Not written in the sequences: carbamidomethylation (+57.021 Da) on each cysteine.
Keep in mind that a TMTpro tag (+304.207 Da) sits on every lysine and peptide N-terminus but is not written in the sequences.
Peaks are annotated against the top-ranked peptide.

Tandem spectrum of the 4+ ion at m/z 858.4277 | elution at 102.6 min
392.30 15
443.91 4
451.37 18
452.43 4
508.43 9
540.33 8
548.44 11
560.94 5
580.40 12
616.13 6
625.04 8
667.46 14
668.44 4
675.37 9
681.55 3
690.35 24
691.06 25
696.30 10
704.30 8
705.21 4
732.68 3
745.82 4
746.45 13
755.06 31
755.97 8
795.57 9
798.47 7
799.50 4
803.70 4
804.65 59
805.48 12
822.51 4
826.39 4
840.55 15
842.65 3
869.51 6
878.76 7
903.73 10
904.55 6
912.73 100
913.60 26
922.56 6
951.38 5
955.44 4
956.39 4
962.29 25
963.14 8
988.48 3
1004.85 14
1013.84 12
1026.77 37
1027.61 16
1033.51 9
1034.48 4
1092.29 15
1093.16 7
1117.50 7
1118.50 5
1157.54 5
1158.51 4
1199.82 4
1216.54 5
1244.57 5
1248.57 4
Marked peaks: b1 at 392.30; y1 at 451.37; y1 isotope at 452.43; y7++ at 548.44; y2 at 580.40; y3 at 667.46; y3 isotope at 668.44; b4 at 675.37; b11++ at 690.35; b5 at 746.45; b12++ at 755.06; b13-H2O++ at 795.57; y4 at 798.47; y4 isotope at 799.50; b13++ at 804.65; y5 at 869.51; b15++ or y14-H2O++ at 903.73; y14++ at 912.73; y15++ at 962.29; y16++ at 1026.77; b8 at 1033.51; b8 isotope at 1034.48; y17++ at 1092.29; y19++ at 1199.82; b10 at 1248.57
Best match: SPGEAGTESQMEVPTEQESGLIAMSEK
How sure: 99%
Chemical formula: C131[13C]14H238N32[15N]4O54S2 | Mass error: +1.2 ppm | Bond coverage: 14 of 26 | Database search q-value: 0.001 | From protein: Protein phosphatase 1, regulatory subunit 3F (Ppp1r3f, A0A8I6AHW4) | Location: 668-694 | Taxon: Rattus norvegicus | Stretches of unproven order: P2-E4, G6-E8, S9-Q10, P14-G20

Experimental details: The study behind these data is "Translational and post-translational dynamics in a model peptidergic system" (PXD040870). Sample organism: Rattus norvegicus. Conditions of this sample: strain: Sprague Dawley; material: supraoptic nucleus (neuronal cell bodies); group: treatments mixed within TMT plex: control and 48 h water deprivation; fraction: 13. Peptides were generated by digestion with trypsin. Mass spectrometer Orbitrap Fusion Lumos, fragmentation CID. MS2 resolution: low (0.5 m/z tolerance).